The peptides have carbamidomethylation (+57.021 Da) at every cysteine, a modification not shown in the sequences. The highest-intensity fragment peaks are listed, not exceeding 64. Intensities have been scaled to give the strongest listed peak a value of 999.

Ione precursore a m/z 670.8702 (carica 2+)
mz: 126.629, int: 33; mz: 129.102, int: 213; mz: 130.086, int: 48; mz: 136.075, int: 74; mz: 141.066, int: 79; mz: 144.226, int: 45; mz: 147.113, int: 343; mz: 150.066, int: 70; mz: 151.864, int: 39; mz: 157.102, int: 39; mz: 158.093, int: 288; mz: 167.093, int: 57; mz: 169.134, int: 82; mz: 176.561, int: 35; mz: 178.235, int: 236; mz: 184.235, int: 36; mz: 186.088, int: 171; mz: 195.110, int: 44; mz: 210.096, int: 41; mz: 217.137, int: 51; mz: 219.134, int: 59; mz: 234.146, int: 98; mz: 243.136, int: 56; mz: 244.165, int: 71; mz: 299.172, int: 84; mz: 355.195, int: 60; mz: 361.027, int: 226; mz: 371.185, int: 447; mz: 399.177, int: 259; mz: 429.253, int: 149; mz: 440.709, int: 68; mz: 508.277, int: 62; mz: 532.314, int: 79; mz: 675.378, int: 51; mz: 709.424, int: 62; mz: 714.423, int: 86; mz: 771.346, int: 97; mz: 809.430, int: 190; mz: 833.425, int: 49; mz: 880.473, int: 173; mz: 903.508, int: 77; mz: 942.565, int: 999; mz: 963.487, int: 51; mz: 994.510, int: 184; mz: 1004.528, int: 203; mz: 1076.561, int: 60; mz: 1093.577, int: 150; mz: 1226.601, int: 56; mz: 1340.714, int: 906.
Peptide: GFGHPTLVANLSK
Confidence: 99%
Molecular formula: C61H97N17O17; Calculated mass: 1339.7248 Da; Mass error: +0.8 ppm; Intensity explained: 44%; Bond coverage: 6 of 12; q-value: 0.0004; Stretches of unproven order: G1-H4, P5-V8
Marked peaks:
| m/z | ion |
|---|---|
| 942.565 | y9 |
| 371.185 | a4 |
| 147.113 | y1 |
| 399.177 | b4 |
| 129.102 | y1-H2O |
| 809.430 | b8 |
| 994.510 | b10 |
| 880.473 | b9 |
| 234.146 | y2 |
| 299.172 | int ANL |
| 532.314 | y5 |
| 130.086 | y1-NH3 |

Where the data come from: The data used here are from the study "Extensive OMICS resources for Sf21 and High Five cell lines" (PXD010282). Organisms in this study: Spodoptera frugiperda and Trichoplusia ni. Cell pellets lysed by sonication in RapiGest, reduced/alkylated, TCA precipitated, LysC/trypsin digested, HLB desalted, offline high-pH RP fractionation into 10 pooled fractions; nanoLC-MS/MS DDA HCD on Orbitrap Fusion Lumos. Sample details: strain: High Five; material: cells; extract: tryptic peptides, high pH reversed-phase prefractionated; method: MaxQuant Andromeda peak list, HCD FTMS. The peptides result from digestion with trypsin. The software merged each recognised isotope cluster into one peak at charge 1.